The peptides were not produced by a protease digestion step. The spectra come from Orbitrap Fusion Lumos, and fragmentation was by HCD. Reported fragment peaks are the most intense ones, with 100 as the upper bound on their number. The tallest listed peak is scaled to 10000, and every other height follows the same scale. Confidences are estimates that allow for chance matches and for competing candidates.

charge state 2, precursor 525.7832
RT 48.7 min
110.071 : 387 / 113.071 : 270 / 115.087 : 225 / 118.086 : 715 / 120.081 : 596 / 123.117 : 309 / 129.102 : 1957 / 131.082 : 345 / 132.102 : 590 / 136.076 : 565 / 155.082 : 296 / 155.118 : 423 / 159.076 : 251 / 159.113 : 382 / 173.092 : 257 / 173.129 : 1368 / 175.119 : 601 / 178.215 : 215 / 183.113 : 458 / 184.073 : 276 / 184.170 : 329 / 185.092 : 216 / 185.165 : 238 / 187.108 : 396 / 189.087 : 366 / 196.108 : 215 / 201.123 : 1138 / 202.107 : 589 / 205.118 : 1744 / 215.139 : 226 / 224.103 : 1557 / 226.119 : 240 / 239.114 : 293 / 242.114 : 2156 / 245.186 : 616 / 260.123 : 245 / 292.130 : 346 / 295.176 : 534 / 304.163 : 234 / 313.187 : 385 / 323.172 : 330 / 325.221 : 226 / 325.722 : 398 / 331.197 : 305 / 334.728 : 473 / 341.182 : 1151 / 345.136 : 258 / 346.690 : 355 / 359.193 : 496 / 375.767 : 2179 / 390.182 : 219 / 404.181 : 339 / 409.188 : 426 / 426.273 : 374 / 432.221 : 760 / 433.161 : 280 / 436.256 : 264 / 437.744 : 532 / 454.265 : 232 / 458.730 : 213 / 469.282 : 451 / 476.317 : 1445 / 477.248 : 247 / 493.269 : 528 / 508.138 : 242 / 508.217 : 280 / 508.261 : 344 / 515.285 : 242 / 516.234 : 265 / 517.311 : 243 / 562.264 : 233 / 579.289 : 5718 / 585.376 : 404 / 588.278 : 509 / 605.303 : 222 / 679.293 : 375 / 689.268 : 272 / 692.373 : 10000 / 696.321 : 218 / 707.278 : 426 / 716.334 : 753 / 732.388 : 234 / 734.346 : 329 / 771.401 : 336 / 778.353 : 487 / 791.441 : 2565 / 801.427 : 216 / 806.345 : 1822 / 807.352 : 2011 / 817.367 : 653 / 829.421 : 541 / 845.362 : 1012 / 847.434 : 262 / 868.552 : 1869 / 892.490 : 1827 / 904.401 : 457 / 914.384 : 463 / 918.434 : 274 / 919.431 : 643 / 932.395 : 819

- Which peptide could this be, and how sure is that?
    GTTVIFQER (high)

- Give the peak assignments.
  - 120.081: imm. F
- 131.082: a2
- 159.076: b2
- 175.119: y1
- 242.114: b3-H2O
- 260.123: b3
- 304.163: y2
- 331.197: a4
- 341.182: b4-H2O
- 346.690: y5 2+
- 359.193: b4
- 432.221: y3
- 437.744: y7-H2O 2+
- 454.265: b5-H2O
- 562.264: y4-NH3
- 579.289: y4
- 692.373: y5
- 791.441: y6
- 892.490: y7

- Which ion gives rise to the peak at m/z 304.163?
  m/z 304.163 is identified as y2, representing the last 2 residues (ER), charge 1+.